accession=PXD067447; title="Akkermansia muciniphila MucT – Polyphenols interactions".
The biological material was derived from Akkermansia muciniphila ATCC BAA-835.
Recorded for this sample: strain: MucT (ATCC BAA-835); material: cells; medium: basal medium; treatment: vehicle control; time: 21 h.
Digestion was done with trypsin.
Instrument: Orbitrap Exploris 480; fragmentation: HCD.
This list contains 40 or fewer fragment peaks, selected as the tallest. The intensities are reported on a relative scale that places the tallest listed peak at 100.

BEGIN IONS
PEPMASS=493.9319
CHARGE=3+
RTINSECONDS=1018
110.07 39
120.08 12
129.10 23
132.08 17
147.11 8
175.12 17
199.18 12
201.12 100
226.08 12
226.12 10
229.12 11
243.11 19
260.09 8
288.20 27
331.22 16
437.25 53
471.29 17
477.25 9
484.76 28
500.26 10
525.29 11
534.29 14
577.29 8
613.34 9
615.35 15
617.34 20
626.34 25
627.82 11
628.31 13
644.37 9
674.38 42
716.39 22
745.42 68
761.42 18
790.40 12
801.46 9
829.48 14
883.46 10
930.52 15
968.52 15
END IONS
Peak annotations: 147.11 -> y1 +K; 471.29 -> y4 +PQV; 615.35 -> y6 +GS; 716.39 -> y7 +T; 829.48 -> y8 +L; 930.52 -> y9 +T; 534.29 -> y10++ +H; 626.34 -> y12++ +PS; 229.12 -> b2 +DL; 129.10 -> y1-H2O; 525.29 -> y10-H2O++; 617.34 -> y12-H2O++; 201.12 -> a2; 110.07 -> immonium H
Call: DLPSHTLTGSPQVK
Probability correct: 99%
Runners-up: none found
Molecular formula: C64H106N18O22
Mass error: +0.7 ppm
Cleavages seen: 8 of 13
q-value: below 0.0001
Source protein: UDP-N-acetylmuramoyl-L-alanyl-D-glutamate--2,6-diaminopimelate ligase (murE, B2UPL3)
Position in protein: 9-22
Organism: Akkermansia muciniphila